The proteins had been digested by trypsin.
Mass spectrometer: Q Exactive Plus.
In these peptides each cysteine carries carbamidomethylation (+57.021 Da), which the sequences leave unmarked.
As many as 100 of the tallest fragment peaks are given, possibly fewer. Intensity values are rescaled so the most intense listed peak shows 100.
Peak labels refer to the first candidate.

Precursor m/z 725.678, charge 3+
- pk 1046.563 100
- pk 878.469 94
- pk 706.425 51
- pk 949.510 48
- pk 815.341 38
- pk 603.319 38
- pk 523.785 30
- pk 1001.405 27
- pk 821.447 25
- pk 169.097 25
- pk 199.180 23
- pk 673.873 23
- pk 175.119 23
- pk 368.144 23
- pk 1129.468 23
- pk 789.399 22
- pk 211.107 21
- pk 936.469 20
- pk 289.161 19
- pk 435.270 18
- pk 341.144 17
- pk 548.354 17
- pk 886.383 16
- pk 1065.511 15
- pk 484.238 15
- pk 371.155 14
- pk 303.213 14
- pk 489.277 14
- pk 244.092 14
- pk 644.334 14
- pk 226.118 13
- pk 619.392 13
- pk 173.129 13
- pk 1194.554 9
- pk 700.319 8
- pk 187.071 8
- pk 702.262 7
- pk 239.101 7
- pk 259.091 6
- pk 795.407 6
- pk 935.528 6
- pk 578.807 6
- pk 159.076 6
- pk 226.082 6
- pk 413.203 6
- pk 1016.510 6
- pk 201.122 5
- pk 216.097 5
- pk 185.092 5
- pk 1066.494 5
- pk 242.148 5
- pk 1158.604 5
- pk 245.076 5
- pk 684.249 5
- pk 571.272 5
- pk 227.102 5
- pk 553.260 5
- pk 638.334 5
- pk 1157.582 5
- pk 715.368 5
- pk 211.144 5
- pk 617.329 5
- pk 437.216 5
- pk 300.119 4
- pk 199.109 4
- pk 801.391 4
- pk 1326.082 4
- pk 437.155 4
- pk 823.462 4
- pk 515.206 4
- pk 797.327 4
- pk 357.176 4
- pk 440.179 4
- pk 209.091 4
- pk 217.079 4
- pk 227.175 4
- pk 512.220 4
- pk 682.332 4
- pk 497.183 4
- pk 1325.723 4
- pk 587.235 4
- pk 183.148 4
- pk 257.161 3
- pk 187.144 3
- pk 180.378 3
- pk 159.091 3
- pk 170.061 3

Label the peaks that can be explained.
- y1 +R, 175.119
- y3 +FL, 435.270
- y4 +I, 548.354
- y5 +A, 619.392
- y6 +S, 706.425
- y7 +D, 821.447
- y8 +G, 878.469
- y9 +A, 949.510
- y10 +P, 1046.563
- y10^2, 523.785
- b2 +LP, 211.144
- b4 +SD, 413.203
- b5 +A, 484.238
- b6 +S, 571.272
- b7 +E, 700.319
- b8 +D, 815.341
- b9 +A, 886.383
- b10 +D, 1001.405
- b11 +Q, 1129.468
- y11-H2O^2, 578.807
- b6-H2O, 553.260
- b8-H2O, 797.327
- a2, 183.148
- int(AS), 159.076
- int(PA), 169.097
- int(PS), 185.092
- int(DA), 187.071
- int(DQ-CO), 216.097
- int(QP), 226.118
- int(DQ), 244.092
- int(ED), 245.076
- int(PSD), 300.119
- int(DQP), 341.144
- int(PSDA), 371.155

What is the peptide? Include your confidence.
LPSDASEDADQPAGDSAIFLR, probability 98%

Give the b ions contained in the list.
b2, b4, b5, b6, b7, b8, b9, b10 and b11.

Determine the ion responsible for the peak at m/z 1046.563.
The peak at m/z 1046.563 is the ion y10, which here means the last 10 residues (PAGDSAIFLR), charge 1+.

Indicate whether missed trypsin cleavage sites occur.
None were missed.

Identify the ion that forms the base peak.
The signal at m/z 1046.563 is annotated y10: the last 10 residues (PAGDSAIFLR), charge 1+.